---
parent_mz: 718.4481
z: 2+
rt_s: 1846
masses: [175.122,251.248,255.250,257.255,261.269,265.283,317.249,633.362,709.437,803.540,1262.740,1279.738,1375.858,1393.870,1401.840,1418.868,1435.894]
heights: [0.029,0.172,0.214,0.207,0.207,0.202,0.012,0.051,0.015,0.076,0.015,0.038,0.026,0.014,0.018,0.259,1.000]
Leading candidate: (+304.21)-GRDPVK(+304.21)R (confidence 0.90)
Monoisotopic mass: 1434.8916 Da; Precursor error: -6.9 ppm; Intensity explained: 46%; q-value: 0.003; Precursor neutral mass: 1434.882 Da
Interpreted peaks:
mz,ion
175.122,y1
633.362,b3
709.437,precursor-18(2+)
803.540,y4
1435.894,precursor

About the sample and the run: In terms of species, the sample is from Cricetulus griseus. The sample: run type: fraction series; strain: CHO-K1 GS; material: cells; extract: tryptic peptides, high pH reversed-phase fraction; fraction: fraction 3. The digestion used trypsin. Data acquired on timsTOF Pro.